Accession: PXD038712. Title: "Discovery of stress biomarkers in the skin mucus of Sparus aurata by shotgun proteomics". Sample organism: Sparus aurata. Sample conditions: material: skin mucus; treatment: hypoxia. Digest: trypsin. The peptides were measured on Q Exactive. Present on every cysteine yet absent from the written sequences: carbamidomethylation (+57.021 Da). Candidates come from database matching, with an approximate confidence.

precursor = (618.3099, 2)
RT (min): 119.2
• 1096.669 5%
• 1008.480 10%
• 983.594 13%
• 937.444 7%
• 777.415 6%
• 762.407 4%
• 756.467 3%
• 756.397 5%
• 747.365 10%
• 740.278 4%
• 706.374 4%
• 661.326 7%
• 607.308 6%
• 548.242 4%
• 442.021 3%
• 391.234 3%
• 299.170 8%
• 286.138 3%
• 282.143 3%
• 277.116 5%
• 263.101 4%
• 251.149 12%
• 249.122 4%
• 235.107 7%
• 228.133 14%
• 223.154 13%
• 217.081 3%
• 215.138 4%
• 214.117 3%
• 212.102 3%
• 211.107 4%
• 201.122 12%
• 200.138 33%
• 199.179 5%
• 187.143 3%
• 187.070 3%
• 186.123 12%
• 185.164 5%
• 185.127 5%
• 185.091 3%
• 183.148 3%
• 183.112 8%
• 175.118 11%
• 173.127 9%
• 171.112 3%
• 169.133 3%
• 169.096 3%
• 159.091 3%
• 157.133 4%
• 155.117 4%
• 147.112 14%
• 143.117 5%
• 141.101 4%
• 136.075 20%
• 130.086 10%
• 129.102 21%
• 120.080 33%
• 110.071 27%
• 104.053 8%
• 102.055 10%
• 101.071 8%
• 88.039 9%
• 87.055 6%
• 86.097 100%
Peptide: NLACAVSEMLK
Conf.: 99%
PTMs: only the fixed ones; Formula: C51H90N14O17S2; Calculated monoisotopic mass: 1234.6050 Da; Intensity explained: 45%; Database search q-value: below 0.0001; Precursor neutral mass: 1234.605 Da; Order not shown by the fragments: N1-L2, S7-E8, M9-L10
Ions assigned:
86.10: immonium L/I
200.14: a2
129.10: y1-H2O
147.11: y1
228.13: b2
130.09: y1-NH3
102.06: immonium E
1008.48: y9
104.05: immonium M
299.17: b3
937.44: y8
87.06: a1
607.31: y5
777.42: y7
706.37: y6
211.11: b2-NH3
282.14: b3-NH3
391.23: y3